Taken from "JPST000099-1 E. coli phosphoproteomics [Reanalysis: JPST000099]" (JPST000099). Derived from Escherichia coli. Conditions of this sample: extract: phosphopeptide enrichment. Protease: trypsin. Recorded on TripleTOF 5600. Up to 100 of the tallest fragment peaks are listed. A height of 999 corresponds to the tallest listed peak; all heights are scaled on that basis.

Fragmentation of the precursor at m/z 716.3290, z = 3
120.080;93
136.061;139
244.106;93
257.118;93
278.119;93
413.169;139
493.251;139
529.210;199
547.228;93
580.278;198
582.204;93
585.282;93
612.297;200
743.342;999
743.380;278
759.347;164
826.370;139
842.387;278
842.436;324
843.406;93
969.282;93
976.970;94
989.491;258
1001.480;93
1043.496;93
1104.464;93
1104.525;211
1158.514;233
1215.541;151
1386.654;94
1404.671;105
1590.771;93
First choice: WSDGTPVTAQDFVYSW(+3.99)QR (about even, 40%)
Peaks accounted for: 493.25 -> y3 | 580.28 -> y4 | 842.44 -> y6 | 989.49 -> y7 | 1104.53 -> y8 | 1404.67 -> y11 | 547.23 -> b5 | 743.34 -> b7 | 1043.50 -> b10 | 1158.51 -> b11 | 1215.54 -> y9-NH3 | 743.38 -> y12-H2O(2+) | 529.21 -> b5-H2O | 826.37 -> b8-H2O | 1386.65 -> b13-H2O | 120.08 -> immonium F